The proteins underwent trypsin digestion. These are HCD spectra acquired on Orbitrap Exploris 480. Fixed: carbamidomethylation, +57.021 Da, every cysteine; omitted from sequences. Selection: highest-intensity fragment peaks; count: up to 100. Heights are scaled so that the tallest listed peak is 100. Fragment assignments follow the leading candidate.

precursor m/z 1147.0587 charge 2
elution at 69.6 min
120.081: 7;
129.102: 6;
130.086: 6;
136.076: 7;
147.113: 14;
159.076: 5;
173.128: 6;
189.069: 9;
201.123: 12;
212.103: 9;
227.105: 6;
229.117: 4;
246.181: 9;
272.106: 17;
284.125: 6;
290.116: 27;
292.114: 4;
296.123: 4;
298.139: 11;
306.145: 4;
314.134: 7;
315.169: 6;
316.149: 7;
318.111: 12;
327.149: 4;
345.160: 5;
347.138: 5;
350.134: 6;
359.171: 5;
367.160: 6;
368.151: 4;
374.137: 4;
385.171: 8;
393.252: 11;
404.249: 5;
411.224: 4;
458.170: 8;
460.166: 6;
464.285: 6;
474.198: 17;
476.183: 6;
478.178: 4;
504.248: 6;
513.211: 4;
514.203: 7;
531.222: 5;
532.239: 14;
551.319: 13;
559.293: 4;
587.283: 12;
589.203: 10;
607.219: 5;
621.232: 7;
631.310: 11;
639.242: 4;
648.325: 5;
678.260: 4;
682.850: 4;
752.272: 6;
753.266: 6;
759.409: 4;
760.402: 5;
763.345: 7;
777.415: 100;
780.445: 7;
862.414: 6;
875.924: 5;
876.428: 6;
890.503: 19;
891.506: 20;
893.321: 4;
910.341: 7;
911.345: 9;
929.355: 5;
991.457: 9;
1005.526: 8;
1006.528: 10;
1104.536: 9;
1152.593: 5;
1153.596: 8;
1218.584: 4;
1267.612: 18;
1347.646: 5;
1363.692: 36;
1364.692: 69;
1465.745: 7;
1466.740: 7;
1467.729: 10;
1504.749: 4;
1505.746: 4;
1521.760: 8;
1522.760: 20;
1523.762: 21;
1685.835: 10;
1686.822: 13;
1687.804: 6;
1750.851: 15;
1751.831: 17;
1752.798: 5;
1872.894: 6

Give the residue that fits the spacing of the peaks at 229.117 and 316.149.
Gap: 87.032 | Match: serine (S) | Residue mass: 87.032

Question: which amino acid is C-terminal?
Lysine (K)

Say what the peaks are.
129.10,y1-H2O
130.09,y1-NH3
136.08,imm(Y)
147.11,y1
201.12,a2
229.12,b2
298.14,b3-H2O
316.15,b3
404.25,y4
411.22,b4-H2O
648.33,y6
763.35,y7
862.41,y8
875.92,y16++
876.43,y16++ isotope
991.46,y9
1104.54,y10
1267.61,y11
1467.73,y13
1750.85,y16

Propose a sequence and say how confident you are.
EVSLNPGESIYLEVDEDGSLK
Confidence in the match: high
Lower-ranked matches: none close
Probably co-isolated: MGTMGEYGTPNFDIPESAFVK, charge 2, m/z 1146.02; its peaks: b2 189.07, y2 246.18, b3 290.12, y3 393.25, y4 464.29, b5 478.18, y5 551.32, b6 607.22, y7 777.42, y8 890.50, y9 1005.53, y10 1152.59, y12 1363.69, y14 1521.76